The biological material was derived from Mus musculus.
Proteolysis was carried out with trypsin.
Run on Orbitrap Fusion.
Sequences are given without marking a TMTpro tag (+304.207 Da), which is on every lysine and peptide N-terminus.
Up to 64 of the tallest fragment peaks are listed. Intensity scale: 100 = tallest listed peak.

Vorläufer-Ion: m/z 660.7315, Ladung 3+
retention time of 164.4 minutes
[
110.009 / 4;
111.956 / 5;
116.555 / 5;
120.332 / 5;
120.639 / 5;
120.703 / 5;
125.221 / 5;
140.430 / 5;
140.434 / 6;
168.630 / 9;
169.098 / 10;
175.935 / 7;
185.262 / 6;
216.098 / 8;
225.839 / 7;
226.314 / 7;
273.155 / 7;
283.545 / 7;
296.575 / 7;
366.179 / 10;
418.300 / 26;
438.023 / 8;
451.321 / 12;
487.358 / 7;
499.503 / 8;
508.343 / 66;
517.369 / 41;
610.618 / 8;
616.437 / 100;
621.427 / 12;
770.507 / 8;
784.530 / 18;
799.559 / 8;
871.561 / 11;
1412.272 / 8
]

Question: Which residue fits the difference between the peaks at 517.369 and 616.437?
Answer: The observed gap, 99.068, agrees with the residue mass of valine (V), 99.068.

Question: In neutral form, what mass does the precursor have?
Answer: The neutral mass is 1979.173 Da, from (m/z − 1.00728) × 3.

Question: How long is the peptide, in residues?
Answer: The peptide is 14 residues long.

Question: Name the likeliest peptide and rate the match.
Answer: LVVPASQCGSLIGK
Confidence: secure

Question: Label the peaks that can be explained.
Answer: 169.10 -> int. PA, 216.10 -> int. SQ, 418.30 -> b1, 451.32 -> y1, 508.34 -> y2, 517.37 -> b2, 616.44 -> b3, 621.43 -> y3, 784.53 -> b5, 871.56 -> b6

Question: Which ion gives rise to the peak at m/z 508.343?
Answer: m/z: 508.343 | Ion: y2 | Description: the last 2 residues (GK), charge 1+

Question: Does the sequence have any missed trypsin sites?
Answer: No site was missed.

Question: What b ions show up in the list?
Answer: b1, b2, b3, b5 and b6.